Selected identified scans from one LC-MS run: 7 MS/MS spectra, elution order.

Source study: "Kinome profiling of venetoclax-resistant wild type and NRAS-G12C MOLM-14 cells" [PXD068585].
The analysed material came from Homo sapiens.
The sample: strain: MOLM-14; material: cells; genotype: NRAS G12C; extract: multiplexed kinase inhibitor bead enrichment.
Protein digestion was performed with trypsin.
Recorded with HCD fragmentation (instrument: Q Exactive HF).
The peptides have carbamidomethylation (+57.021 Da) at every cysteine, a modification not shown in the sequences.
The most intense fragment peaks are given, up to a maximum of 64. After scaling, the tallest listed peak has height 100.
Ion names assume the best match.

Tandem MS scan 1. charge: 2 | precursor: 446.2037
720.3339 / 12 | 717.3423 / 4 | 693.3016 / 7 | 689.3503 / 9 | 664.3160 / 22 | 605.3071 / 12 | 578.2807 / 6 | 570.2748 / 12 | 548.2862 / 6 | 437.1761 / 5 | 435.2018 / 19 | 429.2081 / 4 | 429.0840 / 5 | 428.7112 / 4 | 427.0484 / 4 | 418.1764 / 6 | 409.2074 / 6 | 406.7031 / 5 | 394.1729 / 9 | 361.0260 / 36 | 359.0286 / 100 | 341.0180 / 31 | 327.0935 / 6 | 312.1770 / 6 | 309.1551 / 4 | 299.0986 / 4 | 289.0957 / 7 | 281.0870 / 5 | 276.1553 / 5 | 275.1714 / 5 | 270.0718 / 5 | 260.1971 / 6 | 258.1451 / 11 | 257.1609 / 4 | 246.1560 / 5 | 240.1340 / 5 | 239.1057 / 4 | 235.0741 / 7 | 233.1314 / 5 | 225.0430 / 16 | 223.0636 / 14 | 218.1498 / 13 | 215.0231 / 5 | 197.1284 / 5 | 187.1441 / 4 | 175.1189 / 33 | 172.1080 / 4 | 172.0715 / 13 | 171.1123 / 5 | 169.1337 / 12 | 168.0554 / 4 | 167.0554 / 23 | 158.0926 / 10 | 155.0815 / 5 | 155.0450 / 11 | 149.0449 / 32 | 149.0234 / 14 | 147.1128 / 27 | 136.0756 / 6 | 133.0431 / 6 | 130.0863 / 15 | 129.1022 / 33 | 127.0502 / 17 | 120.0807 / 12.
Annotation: 147.1128: y1 +K, 275.1714: y2 +Q, 435.2018: y3 +C, 548.2862: y4 +L, 605.3071: y5 +G, 720.3339: y6 +D, 172.0715: b2 +GN, 129.1022: y1-H2O, 130.0863: y1-NH3, 257.1609: y2-H2O, 258.1451: y2-NH3, 418.1764: y3-NH3, 155.0450: b2-NH3, 270.0718: b3-NH3, 327.0935: b4-NH3, 133.0431: imm C(cam)
Best hit: GNDGLCQK
Confidence: confident
PTMs: only the fixed ones | Calculated monoisotopic mass: 890.3916 Da | Precursor error: +1.4 ppm

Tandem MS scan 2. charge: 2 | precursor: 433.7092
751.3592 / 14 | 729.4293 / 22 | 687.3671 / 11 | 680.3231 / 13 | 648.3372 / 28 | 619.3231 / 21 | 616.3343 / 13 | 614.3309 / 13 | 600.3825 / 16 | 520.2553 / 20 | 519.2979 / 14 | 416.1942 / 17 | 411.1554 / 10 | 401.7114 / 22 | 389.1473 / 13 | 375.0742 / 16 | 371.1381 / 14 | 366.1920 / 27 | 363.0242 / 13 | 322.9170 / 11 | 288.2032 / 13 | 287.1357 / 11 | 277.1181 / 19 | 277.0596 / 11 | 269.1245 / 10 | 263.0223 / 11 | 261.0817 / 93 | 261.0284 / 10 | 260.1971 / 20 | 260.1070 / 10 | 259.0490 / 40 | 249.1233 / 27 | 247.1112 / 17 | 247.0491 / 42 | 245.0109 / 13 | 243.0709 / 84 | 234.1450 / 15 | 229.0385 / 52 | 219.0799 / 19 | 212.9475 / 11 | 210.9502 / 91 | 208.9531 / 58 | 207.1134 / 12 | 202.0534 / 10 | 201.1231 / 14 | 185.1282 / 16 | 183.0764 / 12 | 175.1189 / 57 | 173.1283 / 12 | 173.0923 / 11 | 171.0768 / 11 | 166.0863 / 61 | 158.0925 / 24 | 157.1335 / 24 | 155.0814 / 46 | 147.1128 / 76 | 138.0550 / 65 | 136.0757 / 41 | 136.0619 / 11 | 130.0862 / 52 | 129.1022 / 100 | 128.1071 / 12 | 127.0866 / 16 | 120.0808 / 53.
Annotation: 147.1128: y1 +K, 260.1971: y2 +I, 519.2979: y4 +MQ, 648.3372: y5 +E, 219.0799: b2 +AM[Oxidation], 129.1022: y1-H2O, 130.0862: y1-NH3, 155.0814: b2-CH4SO, 401.7114: parent-CH4SO^2
Best hit: AM[Oxidation]EMQIK
Confidence: fairly confident
PTMs: oxidation on M2 | Calculated monoisotopic mass: 865.4038 Da | Precursor error: +0.1 ppm

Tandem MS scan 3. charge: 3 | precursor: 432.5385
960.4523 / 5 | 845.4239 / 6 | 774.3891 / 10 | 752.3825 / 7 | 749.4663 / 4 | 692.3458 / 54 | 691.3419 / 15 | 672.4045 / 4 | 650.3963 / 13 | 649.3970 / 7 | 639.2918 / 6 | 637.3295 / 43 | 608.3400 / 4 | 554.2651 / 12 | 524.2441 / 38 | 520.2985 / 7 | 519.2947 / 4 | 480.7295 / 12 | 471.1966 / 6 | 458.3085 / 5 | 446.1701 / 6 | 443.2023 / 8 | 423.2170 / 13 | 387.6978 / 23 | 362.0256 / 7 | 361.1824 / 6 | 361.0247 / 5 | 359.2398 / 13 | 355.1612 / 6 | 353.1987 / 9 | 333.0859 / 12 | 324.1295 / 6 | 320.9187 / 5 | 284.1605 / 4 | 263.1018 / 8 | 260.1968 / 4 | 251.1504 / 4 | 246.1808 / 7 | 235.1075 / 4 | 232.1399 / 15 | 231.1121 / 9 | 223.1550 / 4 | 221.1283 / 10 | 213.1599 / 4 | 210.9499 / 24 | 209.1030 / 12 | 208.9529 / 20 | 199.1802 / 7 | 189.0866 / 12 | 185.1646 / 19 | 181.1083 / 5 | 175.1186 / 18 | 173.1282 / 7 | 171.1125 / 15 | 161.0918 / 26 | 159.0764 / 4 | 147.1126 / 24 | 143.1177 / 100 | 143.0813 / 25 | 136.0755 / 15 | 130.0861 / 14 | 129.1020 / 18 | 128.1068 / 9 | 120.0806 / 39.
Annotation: 175.1186: y1 +R, 232.1399: y2 +G, 361.1824: y3 +E, 524.2441: y4 +Y, 637.3295: y5 +I, 774.3891: y6 +H, 387.6978: y6^2, 845.4239: y7 +A, 423.2170: y7^2, 960.4523: y8 +D, 480.7295: y8^2, 554.2651: y9^2 +F, 189.0866: b2 +ST, 161.0918: a2, 324.1295: int. DAH, 471.1966: int. FDAH, 120.0806: imm F, 136.0755: imm Y
Best hit: STFDAHIYEGR
Confidence: confident
PTMs: none | Calculated monoisotopic mass: 1294.5942 Da | Precursor error: -0.4 ppm

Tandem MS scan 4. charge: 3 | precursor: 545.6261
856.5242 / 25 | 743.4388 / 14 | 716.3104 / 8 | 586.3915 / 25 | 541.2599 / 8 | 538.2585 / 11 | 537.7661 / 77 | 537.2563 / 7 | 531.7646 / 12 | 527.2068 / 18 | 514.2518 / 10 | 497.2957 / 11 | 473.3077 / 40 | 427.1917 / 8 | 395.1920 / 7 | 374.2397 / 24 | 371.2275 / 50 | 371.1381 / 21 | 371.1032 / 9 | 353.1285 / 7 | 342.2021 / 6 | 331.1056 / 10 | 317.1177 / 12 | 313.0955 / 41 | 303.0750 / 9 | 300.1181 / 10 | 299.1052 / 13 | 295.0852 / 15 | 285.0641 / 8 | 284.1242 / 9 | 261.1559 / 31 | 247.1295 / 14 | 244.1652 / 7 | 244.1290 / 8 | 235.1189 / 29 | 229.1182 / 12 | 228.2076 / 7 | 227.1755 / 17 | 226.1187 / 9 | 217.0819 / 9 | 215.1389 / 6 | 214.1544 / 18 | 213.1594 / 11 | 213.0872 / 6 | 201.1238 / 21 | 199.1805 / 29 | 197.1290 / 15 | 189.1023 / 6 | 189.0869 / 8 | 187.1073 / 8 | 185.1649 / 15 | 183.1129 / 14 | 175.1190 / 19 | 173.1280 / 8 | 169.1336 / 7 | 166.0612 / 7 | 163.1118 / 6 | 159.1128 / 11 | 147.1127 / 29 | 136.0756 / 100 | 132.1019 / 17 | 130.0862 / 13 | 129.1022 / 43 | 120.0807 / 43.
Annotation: 147.1127: y1 +K, 261.1559: y2 +N, 374.2397: y3 +L, 473.3077: y4 +V, 586.3915: y5 +I, 227.1755: b2 +IL, 342.2021: b3 +D, 129.1022: y1-H2O, 130.0862: y1-NH3, 244.1290: y2-NH3, 199.1805: a2, 136.0756: imm Y
Best hit: ILDSVEDNYIVLNK
Confidence: confident
PTMs: none | Calculated monoisotopic mass: 1633.8563 Da | Precursor error: +0.1 ppm

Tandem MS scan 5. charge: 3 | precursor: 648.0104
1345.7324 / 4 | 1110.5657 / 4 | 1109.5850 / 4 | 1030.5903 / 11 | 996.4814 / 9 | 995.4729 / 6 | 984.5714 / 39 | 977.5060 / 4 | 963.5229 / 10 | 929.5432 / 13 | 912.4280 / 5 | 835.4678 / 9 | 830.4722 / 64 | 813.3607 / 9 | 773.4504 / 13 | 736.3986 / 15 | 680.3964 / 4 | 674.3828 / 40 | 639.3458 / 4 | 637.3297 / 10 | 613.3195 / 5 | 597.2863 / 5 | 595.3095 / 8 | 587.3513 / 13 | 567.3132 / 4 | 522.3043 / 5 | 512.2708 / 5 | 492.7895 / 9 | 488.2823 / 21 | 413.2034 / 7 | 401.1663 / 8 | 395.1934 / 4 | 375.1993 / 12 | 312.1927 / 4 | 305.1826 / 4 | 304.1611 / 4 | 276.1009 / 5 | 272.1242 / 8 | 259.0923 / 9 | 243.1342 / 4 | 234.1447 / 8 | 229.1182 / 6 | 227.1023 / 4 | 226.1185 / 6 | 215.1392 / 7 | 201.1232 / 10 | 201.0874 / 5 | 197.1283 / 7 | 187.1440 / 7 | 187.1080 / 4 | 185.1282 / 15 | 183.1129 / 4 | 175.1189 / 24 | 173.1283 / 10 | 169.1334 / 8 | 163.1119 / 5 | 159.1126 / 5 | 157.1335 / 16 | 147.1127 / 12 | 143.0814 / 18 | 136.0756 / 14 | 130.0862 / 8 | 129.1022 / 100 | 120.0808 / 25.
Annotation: 175.1189: y1 +R, 304.1611: y2 +E, 375.1993: y3 +A, 488.2823: y4 +L, 587.3513: y5 +V, 674.3828: y6 +S, 773.4504: y7 +V, 830.4722: y8 +G, 929.5432: y9 +V, 1030.5903: y10 +T, 1345.7324: y13 +SEV, 143.0814: b2 +AA, 272.1242: b3 +E, 401.1663: b4 +E, 597.2863: b6 +PV, 813.3607: b8 +SE, 912.4280: b9 +V, 995.4729: b10-H2O, 413.2034: int. EPVS, 512.2708: int. PVSEV, 613.3195: int. PVSEVT
Best hit: AAEEPVSEVTVGVSVLAER
Confidence: confident
PTMs: none | Calculated monoisotopic mass: 1941.0055 Da | Precursor error: +2.0 ppm

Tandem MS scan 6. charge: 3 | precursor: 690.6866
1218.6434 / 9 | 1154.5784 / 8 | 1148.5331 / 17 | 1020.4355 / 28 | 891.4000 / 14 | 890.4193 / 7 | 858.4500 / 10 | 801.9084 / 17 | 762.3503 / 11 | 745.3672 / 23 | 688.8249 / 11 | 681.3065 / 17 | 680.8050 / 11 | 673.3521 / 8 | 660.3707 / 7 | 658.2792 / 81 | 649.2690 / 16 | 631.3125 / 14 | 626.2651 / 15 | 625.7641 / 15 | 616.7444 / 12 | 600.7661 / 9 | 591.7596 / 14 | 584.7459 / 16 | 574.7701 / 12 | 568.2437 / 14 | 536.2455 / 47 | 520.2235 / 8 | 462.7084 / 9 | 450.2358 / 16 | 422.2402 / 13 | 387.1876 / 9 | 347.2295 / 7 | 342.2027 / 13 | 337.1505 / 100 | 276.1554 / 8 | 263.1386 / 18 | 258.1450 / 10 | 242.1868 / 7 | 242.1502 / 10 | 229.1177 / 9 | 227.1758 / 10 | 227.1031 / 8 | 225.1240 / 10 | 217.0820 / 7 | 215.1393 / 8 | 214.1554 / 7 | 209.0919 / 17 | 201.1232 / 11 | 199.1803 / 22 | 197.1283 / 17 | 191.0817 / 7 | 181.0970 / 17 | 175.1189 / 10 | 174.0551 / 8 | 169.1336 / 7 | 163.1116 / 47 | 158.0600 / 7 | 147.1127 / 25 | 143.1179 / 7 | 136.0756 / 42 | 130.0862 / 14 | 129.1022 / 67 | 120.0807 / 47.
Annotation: 147.1127: y1 +K, 276.1554: y2 +E, 520.2235: y4 +DE, 649.2690: y5 +E, 762.3503: y6 +I, 891.4000: y7 +E, 1020.4355: y8 +E, 1148.5331: y9 +K, 574.7701: y9^2, 631.3125: y10^2 +I, 688.8249: y11^2 +D, 745.3672: y12^2 +L, 801.9084: y13^2 +L, 858.4500: y14^2 +L, 227.1031: b2 +EP, 129.1022: y1-H2O, 130.0862: y1-NH3, 258.1450: y2-H2O, 387.1876: y3-H2O, 209.0919: b2-H2O, 337.1505: b3-H2O, 450.2358: b4-H2O, 342.2027: int. LLD
Best hit: EPQLLLDIKEEIEDEEK
Confidence: confident
PTMs: none | Calculated monoisotopic mass: 2069.0416 Da | Precursor error: -1.7 ppm

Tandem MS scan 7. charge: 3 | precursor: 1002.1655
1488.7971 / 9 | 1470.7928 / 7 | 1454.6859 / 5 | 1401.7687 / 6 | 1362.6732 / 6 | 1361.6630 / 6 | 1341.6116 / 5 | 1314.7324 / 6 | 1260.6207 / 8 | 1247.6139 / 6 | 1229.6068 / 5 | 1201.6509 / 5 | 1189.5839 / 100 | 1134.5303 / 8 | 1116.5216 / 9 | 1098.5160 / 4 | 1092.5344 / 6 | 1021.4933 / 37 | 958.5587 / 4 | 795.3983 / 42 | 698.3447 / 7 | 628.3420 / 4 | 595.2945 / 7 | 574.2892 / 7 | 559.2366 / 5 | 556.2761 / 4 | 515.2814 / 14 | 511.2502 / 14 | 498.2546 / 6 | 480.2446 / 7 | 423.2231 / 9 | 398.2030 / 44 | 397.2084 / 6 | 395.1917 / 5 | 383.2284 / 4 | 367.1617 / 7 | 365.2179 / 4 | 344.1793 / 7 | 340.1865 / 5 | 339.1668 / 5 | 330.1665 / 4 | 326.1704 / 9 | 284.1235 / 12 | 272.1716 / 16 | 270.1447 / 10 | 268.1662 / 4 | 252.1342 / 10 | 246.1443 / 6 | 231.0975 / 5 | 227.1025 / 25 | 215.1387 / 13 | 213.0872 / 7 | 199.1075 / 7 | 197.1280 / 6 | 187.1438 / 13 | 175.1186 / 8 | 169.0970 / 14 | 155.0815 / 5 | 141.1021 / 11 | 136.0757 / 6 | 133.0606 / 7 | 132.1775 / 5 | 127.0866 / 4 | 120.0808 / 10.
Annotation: 175.1186: y1 +R, 272.1716: y2 +P, 698.3447: y6, 795.3983: y7 +P, 398.2030: y7^2, 1021.4933: y9 +PE, 511.2502: y9^2, 1092.5344: y10 +A, 1189.5839: y11 +P, 595.2945: y11^2, 1260.6207: y12 +A, 1361.6630: y13 +T, 231.0975: b2 +ET, 344.1793: b3 +L, 1134.5303: b10, 1247.6139: b11 +L, 213.0872: b2-H2O, 326.1704: b3-H2O, 574.2892: b5-H2O, 1116.5216: b10-H2O, 1229.6068: b11-H2O, 127.0866: int. GP-CO, 141.1021: int. AP-CO, 155.0815: int. GP, 169.0970: int. AP, 187.1438: int. TL-CO, 197.1280: int. TL-H2O, 199.1075: int. PE-CO, 215.1387: int. TL, 227.1025: int. PE, 252.1342: int. TAP-H2O, 268.1662: int. LGP, 270.1447: int. TAP, 284.1235: int. GPE, 330.1665: int. TLD, 340.1865: int. PEL, 383.2284: int. LTAP, 395.1917: int. PAPE, 397.2084: int. LGPE, 120.0808: imm F, 1362.6732: y13 iso1
Best hit: ETLFTLDDQALGPELTAPAPEPPAEEPR
Confidence: fairly confident
PTMs: none | Calculated monoisotopic mass: 3003.4713 Da | Precursor error: +1.1 ppm